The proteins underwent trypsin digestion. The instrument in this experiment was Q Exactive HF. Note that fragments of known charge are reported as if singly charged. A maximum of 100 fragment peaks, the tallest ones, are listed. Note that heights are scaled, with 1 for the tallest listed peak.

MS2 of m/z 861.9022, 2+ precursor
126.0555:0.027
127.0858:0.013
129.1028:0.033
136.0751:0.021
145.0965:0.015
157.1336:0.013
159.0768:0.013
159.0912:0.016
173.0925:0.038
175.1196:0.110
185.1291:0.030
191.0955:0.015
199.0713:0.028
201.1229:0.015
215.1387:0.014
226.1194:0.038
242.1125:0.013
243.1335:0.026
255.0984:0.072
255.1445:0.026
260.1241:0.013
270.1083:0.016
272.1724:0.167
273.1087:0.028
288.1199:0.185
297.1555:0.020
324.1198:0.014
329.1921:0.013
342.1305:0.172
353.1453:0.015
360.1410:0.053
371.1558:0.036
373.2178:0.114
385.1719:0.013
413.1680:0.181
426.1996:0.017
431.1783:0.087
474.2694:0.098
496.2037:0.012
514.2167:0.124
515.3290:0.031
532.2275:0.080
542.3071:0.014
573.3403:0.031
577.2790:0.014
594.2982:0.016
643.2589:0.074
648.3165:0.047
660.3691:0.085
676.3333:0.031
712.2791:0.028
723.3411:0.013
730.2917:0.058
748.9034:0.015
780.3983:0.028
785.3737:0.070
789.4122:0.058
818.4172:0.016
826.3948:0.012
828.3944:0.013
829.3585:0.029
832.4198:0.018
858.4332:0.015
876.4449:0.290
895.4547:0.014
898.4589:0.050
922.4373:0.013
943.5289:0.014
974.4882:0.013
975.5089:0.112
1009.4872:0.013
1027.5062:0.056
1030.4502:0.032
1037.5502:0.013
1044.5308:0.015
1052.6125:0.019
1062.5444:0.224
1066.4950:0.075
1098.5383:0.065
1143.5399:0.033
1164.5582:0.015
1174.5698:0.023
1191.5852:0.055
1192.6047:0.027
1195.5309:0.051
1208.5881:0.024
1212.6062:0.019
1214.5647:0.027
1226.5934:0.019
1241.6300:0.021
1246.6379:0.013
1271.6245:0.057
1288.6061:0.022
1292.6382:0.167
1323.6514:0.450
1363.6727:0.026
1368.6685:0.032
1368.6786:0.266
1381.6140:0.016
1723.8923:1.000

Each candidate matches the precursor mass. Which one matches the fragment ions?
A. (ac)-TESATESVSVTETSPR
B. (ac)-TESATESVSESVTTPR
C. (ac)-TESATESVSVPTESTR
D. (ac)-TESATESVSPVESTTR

B = (ac)-TESATESVSESVTTPR.

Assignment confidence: secure
Matched peaks:
mz,ion
876.4449,y8
1062.5444,y10
288.1199,internal-ESA
413.1680,b4-H2O
342.1305,b3-H2O
272.1724,y2
1292.6382,y12
514.2167,b5-H2O
373.2178,y3
975.5089,y9
175.1196,y1
474.2694,y4
431.1783,b4
660.3691,y6
532.2275,b5
643.2589,b6-H2O
255.0984,b2-H2O
730.2917,b7-H2O
789.4122,y7
1191.5852,y11
360.1410,b3
173.0925,internal-AT
573.3403,y5
829.3585,b8-H2O
273.1087,b2
255.1445,y2-NH3
1363.6727,y13
1174.5698,y11-NH3
270.1083,internal-ESA-H2O
201.1229,internal-VT
145.0965,internal-AT-CO
1044.5308,y10-H2O
858.4332,y8-H2O
260.1241,internal-SAT
242.1125,internal-SAT-H2O
159.0768,internal-SA